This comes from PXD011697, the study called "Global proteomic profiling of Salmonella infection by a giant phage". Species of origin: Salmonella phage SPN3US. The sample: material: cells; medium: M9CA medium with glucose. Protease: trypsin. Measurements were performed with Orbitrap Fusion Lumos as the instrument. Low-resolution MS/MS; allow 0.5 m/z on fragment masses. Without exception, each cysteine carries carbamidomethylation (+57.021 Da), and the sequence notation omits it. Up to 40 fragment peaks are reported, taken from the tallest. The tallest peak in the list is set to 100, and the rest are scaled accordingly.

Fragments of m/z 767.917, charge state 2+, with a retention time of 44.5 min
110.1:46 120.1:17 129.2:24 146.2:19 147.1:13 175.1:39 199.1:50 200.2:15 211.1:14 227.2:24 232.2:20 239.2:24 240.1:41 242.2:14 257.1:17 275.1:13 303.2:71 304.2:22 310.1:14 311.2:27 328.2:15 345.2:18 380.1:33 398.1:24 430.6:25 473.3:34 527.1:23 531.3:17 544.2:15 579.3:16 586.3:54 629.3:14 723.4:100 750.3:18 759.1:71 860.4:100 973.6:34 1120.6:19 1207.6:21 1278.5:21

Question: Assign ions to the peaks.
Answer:
y1 +R	175.1
y2 +G	232.2
y3 +I	345.2
y4 +Q	473.3
y5 +I	586.3
y6 +H	723.4
y7 +H	860.4
y7++	430.6
y8 +I	973.6
y9 +F	1120.6
y10 +S	1207.6
b2 +QQ	257.1
b2-H2O	239.2
b2-NH3	240.1
b3-H2O	310.1
b3-NH3	311.2
b4-NH3	398.1
b5-H2O	544.2
b3 or y3-NH3	328.2
parent-H2O++	759.1
imm. H	110.1
imm. F	120.1

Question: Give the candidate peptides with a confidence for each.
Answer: QQASFIHHIQIGR
Conf.: confident, 99%